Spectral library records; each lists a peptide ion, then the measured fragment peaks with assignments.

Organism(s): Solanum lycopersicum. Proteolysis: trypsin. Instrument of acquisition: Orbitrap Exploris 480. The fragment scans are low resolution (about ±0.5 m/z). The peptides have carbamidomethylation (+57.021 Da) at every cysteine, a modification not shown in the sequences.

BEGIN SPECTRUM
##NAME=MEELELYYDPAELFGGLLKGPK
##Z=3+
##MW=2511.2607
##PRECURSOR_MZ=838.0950
n	mz	height	label
1	136.14	411	imm. Y
2	169.08	211
3	173.33	158
4	188.04	186
5	201.23	164
6	213.16	150
7	215.20	255	y4++
8	225.07	169
9	231.13	157
10	233.18	548	a2
11	242.20	208
12	243.09	587	b2-H2O
13	244.13	157	y2
14	259.15	166
15	260.11	175
16	261.08	894	b2
17	277.11	155
18	298.15	377
19	299.15	222
20	301.12	267	y3
21	316.06	223
22	327.13	271
23	354.18	289
24	356.22	150
25	372.14	301	b3-H2O
26	390.17	447	b3
27	391.20	199
28	411.14	224
29	412.24	181
30	429.24	277	y4
31	442.15	337
32	467.34	169
33	474.21	173
34	503.16	204	b4
35	515.43	156	y10++
36	517.46	152
37	531.25	146
38	542.65	160
39	640.30	168
40	642.05	185
41	664.14	999	y13++
42	721.36	252	y14++
43	731.62	154
44	762.54	166
45	769.53	637	y8
46	770.41	203	y8 isotope
47	802.83	158	y15++
48	816.05	160
49	827.46	188
50	843.24	150
51	857.85	188
52	884.80	178	y16++
53	885.59	179
54	902.48	177
55	916.55	608	y9
56	917.59	300	y9 isotope
57	1029.66	469	y10
58	1158.62	266	y11
59	1159.68	225	y11 isotope
60	1326.82	920	y13
61	1327.91	759	y13 isotope
62	1441.80	228	y14
63	1442.85	147	y14 isotope
64	1604.76	158	y15
END SPECTRUM
Estimated confidence: high